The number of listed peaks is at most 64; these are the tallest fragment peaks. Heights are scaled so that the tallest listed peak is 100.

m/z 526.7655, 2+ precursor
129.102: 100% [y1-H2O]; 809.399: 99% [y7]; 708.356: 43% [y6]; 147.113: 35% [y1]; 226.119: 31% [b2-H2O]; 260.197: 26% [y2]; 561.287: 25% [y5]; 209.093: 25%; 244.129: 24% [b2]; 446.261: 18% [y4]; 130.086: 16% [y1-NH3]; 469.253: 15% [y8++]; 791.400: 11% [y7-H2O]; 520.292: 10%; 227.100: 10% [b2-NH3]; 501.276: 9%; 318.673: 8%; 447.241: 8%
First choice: DKTFDGELK, very strong
Mods: none; Precursor error: -2.0 ppm; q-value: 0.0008; Source protein: Zinc ribbon domain-containing protein (CPZ25_014185, A0A4P9CA00); Protein's organism: Eubacterium maltosivorans; Residues whose order the peaks leave open: G6-E7

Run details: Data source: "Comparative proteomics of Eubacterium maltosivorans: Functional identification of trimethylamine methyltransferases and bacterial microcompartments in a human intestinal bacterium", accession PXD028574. The sample analysed here came from Eubacterium maltosivorans. Conditions of this sample: material: cells; medium: basal medium with 2.5 g/L peptone and 2.5 g/L yeast extract; time: late exponential phase. The digestion used trypsin. Acquired on Orbitrap Exploris 480 with HCD.